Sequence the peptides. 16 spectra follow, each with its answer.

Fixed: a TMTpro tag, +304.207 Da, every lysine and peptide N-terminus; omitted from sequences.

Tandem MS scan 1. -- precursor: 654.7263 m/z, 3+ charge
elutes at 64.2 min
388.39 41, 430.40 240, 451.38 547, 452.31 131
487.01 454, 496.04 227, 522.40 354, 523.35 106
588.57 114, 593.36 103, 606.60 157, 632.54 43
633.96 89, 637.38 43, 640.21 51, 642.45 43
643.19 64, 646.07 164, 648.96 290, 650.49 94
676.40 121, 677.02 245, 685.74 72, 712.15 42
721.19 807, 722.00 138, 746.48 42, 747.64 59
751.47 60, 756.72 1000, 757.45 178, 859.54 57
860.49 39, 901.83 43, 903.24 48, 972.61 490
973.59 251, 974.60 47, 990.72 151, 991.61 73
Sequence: GAAQNIIPAATGAAK
P(correct): 99%
Could also be: none in contention
Theoretical neutral mass: 1961.1555 Da | Protein: Glyceraldehyde-3-phosphate dehydrogenase 1 (Gapdh1, P07486) | Order not shown by the fragments: G1-N5, P8-A10
Marked peaks: b6++ = 430.40, y1 = 451.38, y1 M+1 = 452.31, b7++ = 487.01, y8++ = 496.04, y2 = 522.40, y2 M+1 = 523.35, y3 = 593.36, b10++ = 606.60, parent-H2O+++ = 648.96, y4 = 650.49, b12-H2O++ = 676.40, b13-H2O++ = 712.15, b13++ = 721.19, b5 = 746.48, b14-H2O++ = 747.64, y5 = 751.47, b14++ = 756.72, b6 = 859.54, b6 M+1 = 860.49, b7 = 972.61, b7 M+1 = 973.59, y8 = 990.72, y8 M+1 = 991.61

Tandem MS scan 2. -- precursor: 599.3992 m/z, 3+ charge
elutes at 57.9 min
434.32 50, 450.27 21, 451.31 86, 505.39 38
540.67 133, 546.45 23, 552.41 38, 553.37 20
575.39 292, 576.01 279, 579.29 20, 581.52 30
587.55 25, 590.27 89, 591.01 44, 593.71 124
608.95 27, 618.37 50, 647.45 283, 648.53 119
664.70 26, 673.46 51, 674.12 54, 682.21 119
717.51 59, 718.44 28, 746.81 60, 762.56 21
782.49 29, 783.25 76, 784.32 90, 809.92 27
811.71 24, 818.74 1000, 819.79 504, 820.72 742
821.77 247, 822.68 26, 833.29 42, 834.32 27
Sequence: EALVKPVK
P(correct): 99%
Could also be: none in contention
Theoretical neutral mass: 1795.1753 Da | Order not shown by the fragments: P6-V7
Marked peaks: y1 = 451.31, b2 = 505.39, y4++ = 540.67, b5++ = 575.39, y5++ or a3 = 590.27, parent-H2O+++ = 593.71, b3 = 618.37, y3 = 647.45, y3 M+1 = 648.53, y7++ = 682.21, b4 = 717.51, b4 M+1 = 718.44

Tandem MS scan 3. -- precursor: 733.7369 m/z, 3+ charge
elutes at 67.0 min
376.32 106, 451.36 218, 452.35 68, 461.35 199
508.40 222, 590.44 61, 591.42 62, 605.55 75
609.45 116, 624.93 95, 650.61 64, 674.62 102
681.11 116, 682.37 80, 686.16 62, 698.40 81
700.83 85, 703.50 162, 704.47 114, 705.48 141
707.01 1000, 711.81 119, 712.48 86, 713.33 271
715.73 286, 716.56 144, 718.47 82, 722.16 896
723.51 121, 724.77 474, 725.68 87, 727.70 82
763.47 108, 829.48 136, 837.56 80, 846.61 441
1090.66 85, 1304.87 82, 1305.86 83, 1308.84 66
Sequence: GVPGTISMNSDLNTGK
P(correct): 90%
Could also be: none in contention
Theoretical neutral mass: 2198.1862 Da | Protein: ENL/AF9-related, isoform B (ear, A0A0B4KG69) | Order not shown by the fragments: G1-V2, P3-I6, S7-S10
Marked peaks: y1 = 451.36, y1 M+1 = 452.35, b2 = 461.35, y2 = 508.40, y3-H2O = 591.42, y3 = 609.45, b10++ = 624.93, b11++ = 682.37, y10++ = 686.16, b5-H2O = 698.40, y4-H2O = 705.48, y4 = 723.51, b6 = 829.48, b14-H2O++ = 837.56, b14++ = 846.61

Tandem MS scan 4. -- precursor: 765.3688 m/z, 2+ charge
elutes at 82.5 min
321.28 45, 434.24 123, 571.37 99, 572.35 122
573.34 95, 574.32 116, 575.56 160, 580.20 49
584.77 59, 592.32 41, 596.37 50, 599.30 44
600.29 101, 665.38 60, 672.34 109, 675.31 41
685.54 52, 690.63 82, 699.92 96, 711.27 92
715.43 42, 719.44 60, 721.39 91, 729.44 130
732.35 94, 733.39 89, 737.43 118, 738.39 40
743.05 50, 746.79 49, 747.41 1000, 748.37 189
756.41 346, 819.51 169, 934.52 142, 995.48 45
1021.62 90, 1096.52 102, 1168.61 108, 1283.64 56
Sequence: ETGGGLDSFDDL
P(correct): 99%
Could also be: none in contention
Theoretical neutral mass: 1528.7218 Da | Protein: Calcyclin-binding protein (Dmel\CG3226, Q9W3Y3) | Order not shown by the fragments: G4-L6, D11-L12
Marked peaks: b1 = 434.24, b3-H2O = 574.32, b3 = 592.32, y5 = 596.37, y6 = 711.27, parent-H2O++ = 756.41, b6 = 819.51, b7 = 934.52, y10 = 995.48, b8 = 1021.62, y11 = 1096.52, b9 = 1168.61, b10 = 1283.64

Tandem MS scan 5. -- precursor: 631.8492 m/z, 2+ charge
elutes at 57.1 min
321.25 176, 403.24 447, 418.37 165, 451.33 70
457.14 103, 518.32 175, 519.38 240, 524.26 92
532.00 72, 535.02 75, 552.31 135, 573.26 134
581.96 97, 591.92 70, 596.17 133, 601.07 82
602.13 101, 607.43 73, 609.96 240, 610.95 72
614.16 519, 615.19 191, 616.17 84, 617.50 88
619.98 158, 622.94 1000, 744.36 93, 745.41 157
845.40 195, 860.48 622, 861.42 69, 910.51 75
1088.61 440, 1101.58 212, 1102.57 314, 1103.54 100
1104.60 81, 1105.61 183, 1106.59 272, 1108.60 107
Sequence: LTPEDIDR
P(correct): 98%
Could also be: none in contention
Theoretical neutral mass: 1261.6839 Da | Order not shown by the fragments: P3-E4, I6-D7
Marked peaks: y3 = 403.24, b1 = 418.37, y4 = 518.32, b2 = 519.38, parent-H2O++ = 622.94, y6 = 744.36, b4 = 745.41, y7 = 845.40, b5 = 860.48, b5 M+1 = 861.42, b7 = 1088.61

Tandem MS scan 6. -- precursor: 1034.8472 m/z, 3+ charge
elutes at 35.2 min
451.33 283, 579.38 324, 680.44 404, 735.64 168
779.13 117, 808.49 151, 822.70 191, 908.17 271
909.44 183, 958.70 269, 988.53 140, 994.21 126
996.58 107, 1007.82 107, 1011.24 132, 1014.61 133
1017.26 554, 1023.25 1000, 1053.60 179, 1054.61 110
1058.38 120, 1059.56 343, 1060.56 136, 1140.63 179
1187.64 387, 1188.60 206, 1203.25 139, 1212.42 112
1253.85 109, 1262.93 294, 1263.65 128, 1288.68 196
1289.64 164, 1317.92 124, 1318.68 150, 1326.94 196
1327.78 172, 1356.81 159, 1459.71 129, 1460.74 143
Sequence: SGPPGSSNAGATGNSSGGGGTSGSTQTGAK
P(correct): 99%
Could also be: none in contention
Theoretical neutral mass: 3101.5107 Da | Protein: Sodium/potassium/calcium exchanger Nckx30C (Nckx30C, Q9U6A0) | Order not shown by the fragments: S1-N8, G13-N14, G17-T21, G28-A29
Marked peaks: y1 = 451.33, y3 = 579.38, y4 = 680.44, y14++ = 735.64, y15++ = 779.13, y5 = 808.49, y16++ = 822.70, y18++ = 908.17, y6 = 909.44, y19++ = 958.70, b8 = 988.53, y20++ = 994.21, y7 = 996.58, y8 = 1053.60, y8 M+1 = 1054.61, y22++ = 1058.38, b9 = 1059.56, b9 M+1 = 1060.56, y9 = 1140.63, b11 = 1187.64, b11 M+1 = 1188.60, b26-H2O++ = 1203.25, b26++ = 1212.42, b27++ = 1262.93, b12 = 1288.68, b12 M+1 = 1289.64, y28-H2O++ = 1318.68, b29++ = 1326.94, b14 = 1459.71, b14 M+1 = 1460.74

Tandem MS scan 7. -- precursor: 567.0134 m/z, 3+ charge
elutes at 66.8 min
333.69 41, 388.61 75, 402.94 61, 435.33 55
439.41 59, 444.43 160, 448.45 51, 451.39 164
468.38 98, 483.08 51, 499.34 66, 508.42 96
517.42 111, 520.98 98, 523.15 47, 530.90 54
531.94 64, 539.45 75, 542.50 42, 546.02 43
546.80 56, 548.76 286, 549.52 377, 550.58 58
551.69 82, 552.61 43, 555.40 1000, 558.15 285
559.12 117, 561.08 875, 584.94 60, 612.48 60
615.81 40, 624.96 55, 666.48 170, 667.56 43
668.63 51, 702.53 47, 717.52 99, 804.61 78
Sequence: LSVLSTQTNK
P(correct): 95%
Could also be: none in contention
Theoretical neutral mass: 1698.0173 Da | Protein: Lethal(2) giant larvae protein (l(2)gl, P08111) | Order not shown by the fragments: L1-V3, T6-Q7, T8-N9
Marked peaks: b5++ = 402.94, b6-H2O++ = 444.43, y5++ = 448.45, y1 = 451.39, b7-H2O++ = 508.42, b7++ = 517.42, y7++ = 548.76, parent-H2O+++ = 561.08, b9++ = 624.96, y3 = 666.48, y3 M+1 = 667.56, b4 = 717.52, b5 = 804.61

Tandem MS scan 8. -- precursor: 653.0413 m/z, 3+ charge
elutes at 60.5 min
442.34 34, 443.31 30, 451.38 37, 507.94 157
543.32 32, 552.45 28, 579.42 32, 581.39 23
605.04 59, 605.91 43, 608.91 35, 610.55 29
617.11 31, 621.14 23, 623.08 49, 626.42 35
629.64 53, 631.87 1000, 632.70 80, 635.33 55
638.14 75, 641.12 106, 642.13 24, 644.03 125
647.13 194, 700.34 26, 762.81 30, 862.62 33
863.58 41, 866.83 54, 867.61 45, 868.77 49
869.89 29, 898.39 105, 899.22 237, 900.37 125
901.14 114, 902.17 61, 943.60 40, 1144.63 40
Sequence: IERPVDFM[Oxidation]PTK
P(correct): 95%
Could also be: none in contention
Theoretical neutral mass: 1956.1000 Da | Protein: Acetyl-CoA carboxylase, isoform A (Acc, A1Z784) | Order not shown by the fragments: I1-P4, V5-D6, M8-P9
Marked peaks: y1 = 451.38, b6++ = 507.94, y2 = 552.45, y7++ = 579.42, b7++ = 581.39, parent-H2O+++ = 647.13, y5 = 943.60

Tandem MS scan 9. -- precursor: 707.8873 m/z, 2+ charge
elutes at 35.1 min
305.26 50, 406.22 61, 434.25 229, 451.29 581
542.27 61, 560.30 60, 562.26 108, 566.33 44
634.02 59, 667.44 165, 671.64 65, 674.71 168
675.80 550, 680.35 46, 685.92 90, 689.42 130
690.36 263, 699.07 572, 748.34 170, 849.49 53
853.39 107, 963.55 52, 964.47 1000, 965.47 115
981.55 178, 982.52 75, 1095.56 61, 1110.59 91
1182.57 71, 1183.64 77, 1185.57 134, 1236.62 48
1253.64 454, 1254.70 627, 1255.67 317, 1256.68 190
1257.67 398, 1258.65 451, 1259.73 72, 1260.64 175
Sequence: EQGETDK
P(correct): 95%
Could also be: none in contention
Theoretical neutral mass: 1413.7597 Da | Protein: Surfeit locus protein 6 homolog (Surf6, Q9VDS6) | Order not shown by the fragments: G3-E4
Marked peaks: a1 = 406.22, b1 = 434.25, y1 = 451.29, b2 = 562.26, y2 = 566.33, y3 = 667.44, parent-H2O++ = 699.07, b4 = 748.34, b5 = 849.49, y5 = 853.39, y6-H2O = 963.55, b6 = 964.47, b6 M+1 = 965.47, y6 = 981.55, y6 M+1 = 982.52

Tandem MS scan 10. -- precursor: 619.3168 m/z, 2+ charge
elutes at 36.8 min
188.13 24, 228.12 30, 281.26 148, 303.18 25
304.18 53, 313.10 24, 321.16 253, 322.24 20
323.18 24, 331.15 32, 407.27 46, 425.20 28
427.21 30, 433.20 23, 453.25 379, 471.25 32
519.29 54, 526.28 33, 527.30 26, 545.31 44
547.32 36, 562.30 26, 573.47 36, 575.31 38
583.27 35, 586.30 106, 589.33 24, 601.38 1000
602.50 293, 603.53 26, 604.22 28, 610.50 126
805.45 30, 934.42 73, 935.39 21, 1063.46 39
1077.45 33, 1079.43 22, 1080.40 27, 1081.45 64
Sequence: IEEEEER
P(correct): 85%
Could also be: none in contention
Theoretical neutral mass: 1236.6159 Da | Order not shown by the fragments: I1-E2
Marked peaks: y2 = 304.18, y3 = 433.20, a2 = 519.29, b2 = 547.32, y4 = 562.30, parent-H2O++ = 610.50, b4 = 805.45, b5 = 934.42, b5 M+1 = 935.39, b6 = 1063.46

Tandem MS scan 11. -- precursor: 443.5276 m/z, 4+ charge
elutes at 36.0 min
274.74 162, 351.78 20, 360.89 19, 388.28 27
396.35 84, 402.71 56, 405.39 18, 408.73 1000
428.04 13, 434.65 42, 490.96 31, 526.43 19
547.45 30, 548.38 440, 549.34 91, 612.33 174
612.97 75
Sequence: EGTQAKPK
P(correct): 98%
Could also be: none in contention
Theoretical neutral mass: 1770.0821 Da | Protein: Large ribosomal subunit protein eL37A (RpL37-1, Q9VXX8) | Order not shown by the fragments: E1-A5, P7-K8
Marked peaks: y2++ = 274.74, b4-H2O++ = 351.78, b5++ = 396.35, y3++ = 490.96, y2 = 548.38, y2 M+1 = 549.34, b6++ = 612.33

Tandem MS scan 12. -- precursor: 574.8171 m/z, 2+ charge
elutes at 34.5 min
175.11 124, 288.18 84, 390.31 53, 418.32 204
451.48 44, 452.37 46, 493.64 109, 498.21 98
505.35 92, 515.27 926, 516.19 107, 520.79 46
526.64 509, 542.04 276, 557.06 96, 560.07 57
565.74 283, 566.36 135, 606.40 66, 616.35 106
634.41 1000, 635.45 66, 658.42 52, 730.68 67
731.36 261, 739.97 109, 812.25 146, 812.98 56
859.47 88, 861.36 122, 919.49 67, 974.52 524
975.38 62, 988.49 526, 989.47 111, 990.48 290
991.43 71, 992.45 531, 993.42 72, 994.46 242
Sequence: LSEPQDR
P(correct): 99%
Could also be: none in contention
Theoretical neutral mass: 1147.6158 Da | Protein: Disks large 1 tumor suppressor protein (dlg1, P31007) | Order not shown by the fragments: P4-Q5
Marked peaks: y1 = 175.11, a1 = 390.31, b1 = 418.32, y4-NH3 = 498.21, b2 = 505.35, y4 = 515.27, y4 M+1 = 516.19, parent-H2O++ = 565.74, a3 = 606.40, b3-H2O = 616.35, b3 = 634.41, b3 M+1 = 635.45, y6 = 731.36, b5 = 859.47, b6 = 974.52, b6 M+1 = 975.38

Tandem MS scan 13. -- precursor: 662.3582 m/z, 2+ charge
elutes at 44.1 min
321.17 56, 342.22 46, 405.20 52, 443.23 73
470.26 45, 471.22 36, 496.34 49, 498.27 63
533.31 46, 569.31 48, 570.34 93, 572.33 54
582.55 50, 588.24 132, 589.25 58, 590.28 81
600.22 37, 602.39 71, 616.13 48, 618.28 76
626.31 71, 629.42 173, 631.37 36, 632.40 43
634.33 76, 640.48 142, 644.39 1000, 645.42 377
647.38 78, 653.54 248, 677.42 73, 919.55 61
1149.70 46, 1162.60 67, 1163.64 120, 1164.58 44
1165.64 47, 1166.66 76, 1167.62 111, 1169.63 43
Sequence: TAAEIETER
P(correct): 90%
Could also be: none in contention
Theoretical neutral mass: 1322.7002 Da | Order not shown by the fragments: T1-E4, I5-E6, T7-E8
Marked peaks: y3 = 405.20, y5-H2O = 629.42, y5 = 647.38, parent-H2O++ = 653.54, b4 = 677.42, b6 = 919.55, b8 = 1149.70

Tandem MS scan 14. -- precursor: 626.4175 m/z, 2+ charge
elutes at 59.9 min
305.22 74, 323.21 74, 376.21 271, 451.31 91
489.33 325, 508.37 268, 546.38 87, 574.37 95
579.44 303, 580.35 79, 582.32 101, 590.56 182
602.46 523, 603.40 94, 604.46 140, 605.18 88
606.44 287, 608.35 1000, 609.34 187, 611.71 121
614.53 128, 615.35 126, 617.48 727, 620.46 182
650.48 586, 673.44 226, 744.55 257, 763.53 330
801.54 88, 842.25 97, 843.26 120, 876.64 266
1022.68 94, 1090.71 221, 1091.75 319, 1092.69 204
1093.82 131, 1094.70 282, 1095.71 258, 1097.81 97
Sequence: ALIAAGK
P(correct): 99%
Could also be: none in contention
Theoretical neutral mass: 1250.8208 Da | Order not shown by the fragments: none
Marked peaks: b1 = 376.21, y1 = 451.31, b2 = 489.33, y2 = 508.37, a3 = 574.37, y3 = 579.44, y3 M+1 = 580.35, b3 = 602.46, b3 M+1 = 603.40, parent-H2O++ = 617.48, y4 = 650.48, b4 = 673.44, b5 = 744.55, y5 = 763.53, b6 = 801.54, y6 = 876.64

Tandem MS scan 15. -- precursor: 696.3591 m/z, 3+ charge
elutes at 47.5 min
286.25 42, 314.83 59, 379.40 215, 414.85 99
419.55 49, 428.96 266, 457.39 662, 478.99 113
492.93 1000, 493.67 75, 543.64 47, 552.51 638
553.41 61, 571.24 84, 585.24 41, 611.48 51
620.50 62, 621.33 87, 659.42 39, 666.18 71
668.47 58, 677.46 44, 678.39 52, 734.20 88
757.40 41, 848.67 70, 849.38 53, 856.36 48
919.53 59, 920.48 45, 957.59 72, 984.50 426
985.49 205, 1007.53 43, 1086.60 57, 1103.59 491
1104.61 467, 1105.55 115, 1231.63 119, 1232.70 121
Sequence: EHGEVGAPSANLNNAFR
P(correct): 99%
Could also be: none in contention
Theoretical neutral mass: 2086.0517 Da | Protein: FACT complex subunit spt16 (dre4, Q8IRG6) | Order not shown by the fragments: E1-H2, P8-S9, N13-R17
Marked peaks: b2++ = 286.25, b3++ = 314.83, b4++ = 379.40, b5++ = 428.96, b6++ = 457.39, b7++ = 492.93, y10++ = 552.51, b2 = 571.24, b10-H2O++ = 611.48, b10++ = 620.50, y5 = 621.33, b11-H2O++ = 668.47, b11++ = 677.46, b12++ = 734.20, b4 = 757.40, b5 = 856.36, y8 = 919.53, b7 = 984.50, b7 M+1 = 985.49, y10-NH3 = 1086.60, y10 = 1103.59, y12 = 1231.63

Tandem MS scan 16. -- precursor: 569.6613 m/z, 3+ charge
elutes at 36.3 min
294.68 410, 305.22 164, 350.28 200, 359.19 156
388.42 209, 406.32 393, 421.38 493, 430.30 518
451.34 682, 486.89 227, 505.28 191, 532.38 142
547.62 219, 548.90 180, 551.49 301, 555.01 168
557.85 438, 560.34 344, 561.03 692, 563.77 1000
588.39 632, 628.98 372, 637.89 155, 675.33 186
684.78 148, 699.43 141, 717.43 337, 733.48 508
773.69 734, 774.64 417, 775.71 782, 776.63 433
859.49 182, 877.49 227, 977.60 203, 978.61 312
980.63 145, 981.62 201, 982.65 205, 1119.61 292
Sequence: NQQTTIEHK
P(correct): 99%
Could also be: none in contention
Theoretical neutral mass: 1705.9608 Da | Order not shown by the fragments: N1-Q3
Marked peaks: y2++ = 294.68, y3++ = 359.19, y8+++ or b5-H2O++ = 430.30, y1 = 451.34, b6-H2O++ = 486.89, b7-H2O++ = 551.49, b7++ = 560.34, parent-H2O+++ = 563.77, y2 = 588.39, b8++ = 628.98, b3 = 675.33, y3-H2O = 699.43, y3 = 717.43, b5-H2O = 859.49, b5 = 877.49, b7 = 1119.61

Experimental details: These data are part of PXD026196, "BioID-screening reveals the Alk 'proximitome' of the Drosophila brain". The sample under study is from Drosophila melanogaster. The study maps proteins in proximity to the receptor tyrosine kinase Alk in the Drosophila larval brain by in vivo proximity labelling with BirA*, TurboID and miniTurbo fused to endogenous Alk via CRISPR/Cas9 knock-in. Biotinylated proteins were enriched on streptavidin and quantified by multiplexed TMTpro LC-MS/MS against control brains. The peptides come from proteins digested with trypsin. Precursors were fragmented using CID; instrument: Orbitrap Fusion Lumos. Fragment m/z values are accurate only to about 0.5.